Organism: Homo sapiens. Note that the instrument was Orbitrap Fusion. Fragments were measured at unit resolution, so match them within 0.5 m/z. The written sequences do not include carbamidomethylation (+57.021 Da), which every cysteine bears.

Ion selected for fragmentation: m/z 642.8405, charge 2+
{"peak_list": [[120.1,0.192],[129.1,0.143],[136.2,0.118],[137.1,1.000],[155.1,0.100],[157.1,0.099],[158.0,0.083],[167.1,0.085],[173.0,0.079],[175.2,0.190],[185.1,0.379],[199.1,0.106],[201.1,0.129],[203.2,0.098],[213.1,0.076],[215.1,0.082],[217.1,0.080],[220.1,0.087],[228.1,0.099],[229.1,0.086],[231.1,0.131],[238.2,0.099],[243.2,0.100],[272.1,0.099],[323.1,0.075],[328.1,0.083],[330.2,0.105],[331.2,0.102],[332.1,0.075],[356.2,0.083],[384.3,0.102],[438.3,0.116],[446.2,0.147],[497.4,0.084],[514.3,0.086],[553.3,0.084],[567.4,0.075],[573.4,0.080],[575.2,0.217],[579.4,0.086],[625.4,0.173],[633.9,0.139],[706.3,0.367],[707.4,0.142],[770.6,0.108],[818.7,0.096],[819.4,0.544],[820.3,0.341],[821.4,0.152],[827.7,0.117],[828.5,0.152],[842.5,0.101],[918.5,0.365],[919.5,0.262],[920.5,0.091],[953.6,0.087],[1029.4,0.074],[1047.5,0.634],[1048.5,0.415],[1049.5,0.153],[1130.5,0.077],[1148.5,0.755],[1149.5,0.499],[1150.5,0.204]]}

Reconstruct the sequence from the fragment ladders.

Charge 2+ and m/z 642.8405 put the neutral mass of the precursor at 1283.666 Da.

Here is the y series, read from the C-terminus and starting from water plus a proton (19.018):
y 185.1: +166.1 = a gap of unknown composition
y 332.1: +147.0 = F
y 446.2: +114.1 = N
y 575.2: +129.0 = E
y 706.3: +131.1 = M
y 819.4: +113.1 = L/I
y 918.5: +99.1 = V
y 1047.5: +129.0 = E
y 1148.5: +101.0 = T
MH+ minus the last y ion: 136.2 = a gap of unknown composition

Stepping through the b ions from the N-terminus, beginning from a proton (1.007):
b 238.2: +237.2 = a gap of unknown composition
b 579.4: +341.2 = a gap of unknown composition
b 953.6: +374.2 = a gap of unknown composition
End of the b ladder to MH+ - H2O: 313.1 = a gap of unknown composition

These steps get as far as <136.2>TEVLMENF<166.1>, leaving the gaps open. L = Leu or Ile.

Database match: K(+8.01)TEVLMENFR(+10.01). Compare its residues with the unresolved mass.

Gap 136.2 -> K(+8.01) (136.109)
Gap 166.1 -> R(+10.01) (166.109)
Calculated mass 1283.666 Da; observed 1283.666 Da.

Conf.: firm
Labelled peaks: 120.1 -> F immonium | 167.1 -> y1-H2O | 185.1 -> y1 | 220.1 -> b2-H2O | 238.2 -> b2 | 332.1 -> y2 | 438.3 -> a4 | 446.2 -> y3 | 575.2 -> y4 | 579.4 -> b5 | 633.9 -> prec-H2O++ | 706.3 -> y5 | 707.4 -> y5 13C | 819.4 -> y6 | 820.3 -> y6 13C | 918.5 -> y7 | 919.5 -> y7 13C | 953.6 -> b8 | 1029.4 -> y8-H2O | 1047.5 -> y8 | 1048.5 -> y8 13C | 1130.5 -> y9-H2O | 1148.5 -> y9 | 1149.5 -> y9 13C